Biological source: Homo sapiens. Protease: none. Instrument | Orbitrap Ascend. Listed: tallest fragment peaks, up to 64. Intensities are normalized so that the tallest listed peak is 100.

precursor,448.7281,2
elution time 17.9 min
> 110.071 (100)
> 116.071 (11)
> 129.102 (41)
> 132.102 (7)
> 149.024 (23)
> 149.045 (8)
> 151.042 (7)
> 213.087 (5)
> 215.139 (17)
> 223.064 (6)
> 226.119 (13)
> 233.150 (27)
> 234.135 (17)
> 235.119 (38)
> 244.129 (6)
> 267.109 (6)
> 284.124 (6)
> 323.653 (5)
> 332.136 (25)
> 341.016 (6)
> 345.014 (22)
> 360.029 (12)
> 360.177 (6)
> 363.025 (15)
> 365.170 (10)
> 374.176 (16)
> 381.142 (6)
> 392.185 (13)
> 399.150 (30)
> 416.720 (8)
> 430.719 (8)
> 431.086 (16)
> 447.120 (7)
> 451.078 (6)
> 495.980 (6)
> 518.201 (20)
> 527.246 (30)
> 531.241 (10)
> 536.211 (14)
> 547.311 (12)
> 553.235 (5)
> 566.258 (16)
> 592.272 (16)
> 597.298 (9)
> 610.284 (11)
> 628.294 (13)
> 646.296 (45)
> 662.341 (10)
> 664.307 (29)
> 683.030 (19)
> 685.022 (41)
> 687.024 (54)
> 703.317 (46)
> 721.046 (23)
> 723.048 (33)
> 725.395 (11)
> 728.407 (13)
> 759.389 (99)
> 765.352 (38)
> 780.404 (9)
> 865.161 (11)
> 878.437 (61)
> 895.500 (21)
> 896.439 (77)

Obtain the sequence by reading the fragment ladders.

The precursor, m/z 448.7281 with charge state 2+, has neutral mass 895.442 Da.

y series read C-terminus first; origin at water plus a proton (19.018):
y1 132.102: +113.084 = L/I
y2 233.150: +101.048 = T
y 547.311: +314.161 = maybe K + W; order not shown
y 662.341: +115.030 = D
y 759.389: +97.048 = P
From the last y ion to the whole peptide (MH+): 137.06 = H

Here is the b series, read from the N-terminus and starting from a proton (1.007):
b2 235.119: +234.112 = maybe A + Y, or F + S, or H + P; order not shown
b 536.211: +301.092 = maybe D + W; order not shown
b 664.307: +128.096 = K
b 765.352: +101.045 = T
Step from the last b ion to MH+ less water: 113.09 = L/I

Joining the ladders at b 536.211 and y 547.311: 186.07 = maybe W, or A + D, or E + G; order not shown

Result: HPD[186.07 Da]KTL, incomplete where a mass is shown. Any L could be I.

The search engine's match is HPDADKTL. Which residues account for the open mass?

186.07: AD, 186.064 by calculation
The peptide's calculated mass is 895.440 Da.

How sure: 99%
Annotation: 110.071 -> imm(H) | 132.102 -> y1 | 215.139 -> y2-H2O | 233.150 -> y2 | 235.119 -> b2 | 284.124 -> int(PDA) | 323.653 -> b6-H2O 2+ | 332.136 -> b3-H2O | 374.176 -> b7-H2O 2+ | 399.150 -> int(PDAD) | 518.201 -> b5-H2O | 527.246 -> int(PDADK) | 536.211 -> b5 | 547.311 -> y5 | 628.294 -> int(PDADKT) | 646.296 -> b6-H2O | 662.341 -> y6 | 664.307 -> b6 | 759.389 -> y7 | 765.352 -> b7